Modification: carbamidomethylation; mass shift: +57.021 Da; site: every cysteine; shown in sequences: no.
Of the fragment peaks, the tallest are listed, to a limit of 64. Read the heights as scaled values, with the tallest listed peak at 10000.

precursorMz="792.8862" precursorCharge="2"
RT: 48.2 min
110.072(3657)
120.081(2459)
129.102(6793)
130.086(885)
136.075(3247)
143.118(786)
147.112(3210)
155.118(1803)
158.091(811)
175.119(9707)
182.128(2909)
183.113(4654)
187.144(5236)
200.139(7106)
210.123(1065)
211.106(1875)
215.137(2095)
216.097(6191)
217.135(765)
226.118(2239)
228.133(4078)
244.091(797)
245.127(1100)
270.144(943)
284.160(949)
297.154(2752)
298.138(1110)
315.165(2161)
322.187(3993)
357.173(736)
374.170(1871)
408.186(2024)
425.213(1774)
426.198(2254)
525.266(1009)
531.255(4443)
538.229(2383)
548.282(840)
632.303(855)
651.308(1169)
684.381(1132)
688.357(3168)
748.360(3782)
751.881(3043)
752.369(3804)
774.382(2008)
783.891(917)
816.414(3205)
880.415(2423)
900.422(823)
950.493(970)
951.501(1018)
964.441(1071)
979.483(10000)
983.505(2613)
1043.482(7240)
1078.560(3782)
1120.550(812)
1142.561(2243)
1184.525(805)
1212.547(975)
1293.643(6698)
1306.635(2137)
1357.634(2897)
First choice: QVSQVYQTIEM(+15.99)SR [99%]
Chemical formula: C66H109N19O24S | Theoretical neutral mass: 1583.7614 Da | Bond coverage: 9 of 12 | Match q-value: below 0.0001 | Protein match: Eukaryotic translation initiation factor 3 subunit A (DPMN_164992, A0A9D4EW33) | Protein positions: 438-450 | Species: Dreissena polymorpha | Precursor neutral mass: 1583.758 Da | Residues the ladder does not order: Q1-V2, E10-S12
Identified fragments: y8-CH4SO = 979.483, y1 = 175.119, y8 = 1043.482, a2 = 200.139, y11-CH4SO = 1293.643, b2 = 228.133, y6 = 752.369, immonium Y = 136.075, y7-CH4SO = 816.414, y6-CH4SO = 688.357, y11 = 1357.634, b3-H2O = 297.154, y7 = 880.415, y4 = 538.229, b4-NH3 = 426.198, y9 = 1142.561, b3 = 315.165, b2-NH3 = 211.106, b4-H2O = 425.213, y5 = 651.308, b3-NH3 = 298.138, y2-NH3 = 245.127, b2-H2O = 210.123, b5-NH3 = 525.266, precursor-H2O²⁺ = 783.891, y1-NH3 = 158.091

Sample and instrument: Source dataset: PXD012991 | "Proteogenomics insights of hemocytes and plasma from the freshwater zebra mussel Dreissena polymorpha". organism=Dreissena polymorpha. Digested with trypsin. The mass spectrometer was Q Exactive.